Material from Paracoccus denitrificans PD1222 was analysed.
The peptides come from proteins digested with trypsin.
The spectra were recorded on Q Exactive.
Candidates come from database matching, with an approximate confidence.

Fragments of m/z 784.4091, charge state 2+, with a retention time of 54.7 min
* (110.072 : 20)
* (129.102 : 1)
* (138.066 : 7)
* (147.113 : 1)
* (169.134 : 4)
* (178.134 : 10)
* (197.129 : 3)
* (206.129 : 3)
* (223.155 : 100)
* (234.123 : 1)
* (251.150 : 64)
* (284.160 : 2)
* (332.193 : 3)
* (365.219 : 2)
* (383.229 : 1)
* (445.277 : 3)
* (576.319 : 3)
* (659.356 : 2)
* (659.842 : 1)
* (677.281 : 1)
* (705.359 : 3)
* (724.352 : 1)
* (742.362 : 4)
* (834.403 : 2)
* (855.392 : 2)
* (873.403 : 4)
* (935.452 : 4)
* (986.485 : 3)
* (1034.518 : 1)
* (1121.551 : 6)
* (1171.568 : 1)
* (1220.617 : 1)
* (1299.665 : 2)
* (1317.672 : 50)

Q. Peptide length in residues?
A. It has 14 residues.

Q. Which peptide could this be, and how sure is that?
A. HIPVSVTEEMIGQK
Confidence: 99%

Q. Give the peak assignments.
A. imm(H) at 110.072 | y1-H2O at 129.102 | y1 at 147.113 | int PV-CO at 169.134 | int PV at 197.129 | a2 at 223.155 | b2 at 251.150 | int PVS at 284.160 | y3 at 332.193 | int PVSV at 383.229 | y4 at 445.277 | y5 at 576.319 | y6 at 705.359 | y7 at 834.403 | y8 at 935.452 | y9 at 1034.518 | y10 at 1121.551 | y11 at 1220.617 | y12-H2O at 1299.665 | y12 at 1317.672

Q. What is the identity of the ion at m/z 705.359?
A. The m/z 705.359 peak is y6, meaning the last 6 residues (EMIGQK), charge 1+.

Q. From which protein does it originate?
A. Small ribosomal subunit protein uS19 (rpsS, A1B031), residues 57 to 70.

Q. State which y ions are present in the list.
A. y1, y3, y4, y5, y6, y7, y8, y9, y10, y11 and y12.

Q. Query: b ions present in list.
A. b2.